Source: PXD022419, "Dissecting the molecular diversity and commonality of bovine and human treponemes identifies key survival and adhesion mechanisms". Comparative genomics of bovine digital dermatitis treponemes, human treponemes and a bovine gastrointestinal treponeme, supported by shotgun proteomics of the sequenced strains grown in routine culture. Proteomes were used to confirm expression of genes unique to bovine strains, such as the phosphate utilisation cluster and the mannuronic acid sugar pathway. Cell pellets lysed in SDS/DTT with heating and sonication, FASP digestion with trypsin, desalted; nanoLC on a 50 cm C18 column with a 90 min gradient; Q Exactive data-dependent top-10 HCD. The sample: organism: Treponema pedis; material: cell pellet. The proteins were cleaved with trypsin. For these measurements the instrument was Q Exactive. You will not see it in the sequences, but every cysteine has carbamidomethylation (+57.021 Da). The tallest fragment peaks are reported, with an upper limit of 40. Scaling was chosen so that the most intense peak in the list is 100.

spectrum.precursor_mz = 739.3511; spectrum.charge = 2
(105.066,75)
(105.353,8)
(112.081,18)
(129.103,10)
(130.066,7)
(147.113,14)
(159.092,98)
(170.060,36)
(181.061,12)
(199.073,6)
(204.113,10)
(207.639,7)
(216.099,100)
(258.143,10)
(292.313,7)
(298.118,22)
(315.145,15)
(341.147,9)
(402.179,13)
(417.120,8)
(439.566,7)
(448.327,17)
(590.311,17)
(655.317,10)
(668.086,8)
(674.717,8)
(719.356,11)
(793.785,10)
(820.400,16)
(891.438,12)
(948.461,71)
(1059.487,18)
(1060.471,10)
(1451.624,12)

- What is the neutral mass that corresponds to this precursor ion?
  (m/z − 1.00728) × 2 = 1476.688 Da.

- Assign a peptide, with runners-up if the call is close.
  SQWQGATESNLEK (almost certain, 99%)

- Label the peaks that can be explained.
  129.103 -> y1-H2O, 147.113 -> y1, 159.092 -> immonium W, 199.073 -> b2-NH3, 216.099 -> b2, 258.143 -> y2-H2O, 315.145 -> int(QW), 402.179 -> b3, 590.311 -> y5, 719.356 -> y6, 820.400 -> y7, 891.438 -> y8, 948.461 -> y9, 1059.487 -> y10-NH3

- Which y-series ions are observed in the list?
  y1, y5, y6, y7, y8 and y9.

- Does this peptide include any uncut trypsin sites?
  None present.

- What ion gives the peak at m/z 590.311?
  m/z: 590.311 | Ion: y5 | Description: the last 5 residues (SNLEK), charge 1+